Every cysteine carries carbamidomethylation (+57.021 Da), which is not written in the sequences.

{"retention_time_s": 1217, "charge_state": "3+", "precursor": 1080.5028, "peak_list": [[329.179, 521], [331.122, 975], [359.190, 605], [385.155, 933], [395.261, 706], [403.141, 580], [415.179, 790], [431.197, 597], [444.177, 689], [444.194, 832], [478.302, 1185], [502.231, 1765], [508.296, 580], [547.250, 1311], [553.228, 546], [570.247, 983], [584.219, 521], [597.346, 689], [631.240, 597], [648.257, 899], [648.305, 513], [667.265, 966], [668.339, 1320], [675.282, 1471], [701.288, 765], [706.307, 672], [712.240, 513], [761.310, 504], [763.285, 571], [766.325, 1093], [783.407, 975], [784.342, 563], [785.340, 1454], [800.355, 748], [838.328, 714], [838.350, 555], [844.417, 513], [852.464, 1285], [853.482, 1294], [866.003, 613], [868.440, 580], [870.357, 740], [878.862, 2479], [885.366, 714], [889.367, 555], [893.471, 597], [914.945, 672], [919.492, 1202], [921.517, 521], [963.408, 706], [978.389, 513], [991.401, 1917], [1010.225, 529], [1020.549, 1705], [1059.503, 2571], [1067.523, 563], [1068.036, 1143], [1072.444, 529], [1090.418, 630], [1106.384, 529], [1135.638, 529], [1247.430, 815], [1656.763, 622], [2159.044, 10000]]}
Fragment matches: 478.302 (y4), 919.492 (y9), 1020.549 (y10 +T), 1067.523 (y22++), 648.257 (b6), 763.285 (b7 +D), 991.401 (b9 +DI), 444.194 (b4-H2O), 631.240 (b6-NH3)
Top hit: QMTTGEDDIDPAGQDTVMGGSITGGNNVAFIK [60%]

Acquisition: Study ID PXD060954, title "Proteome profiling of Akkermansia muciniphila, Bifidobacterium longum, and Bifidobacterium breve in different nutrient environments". Organism of origin: Akkermansia muciniphila ATCC BAA-835. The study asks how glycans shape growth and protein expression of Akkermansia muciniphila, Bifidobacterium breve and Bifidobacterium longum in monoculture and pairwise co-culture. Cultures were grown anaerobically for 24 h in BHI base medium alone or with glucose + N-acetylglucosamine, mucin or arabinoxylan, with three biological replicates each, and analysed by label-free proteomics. Cell pellets lysed in 8 M urea, reduced, FASP alkylation and trypsin digestion, C18 ZipTip desalting; nanoElute C18 (25 cm Aurora) separation on a timsTOF Pro in positive DDA-PASEF mode; spectral counting (NSAF) quantification. The sample: strain: ATCC BAA-835; treatment: monoculture; medium: BHI base medium; material: cell pellet; time: 24 h. Proteins were cut into peptides with trypsin. Tandem mass spectra were obtained on timsTOF Pro.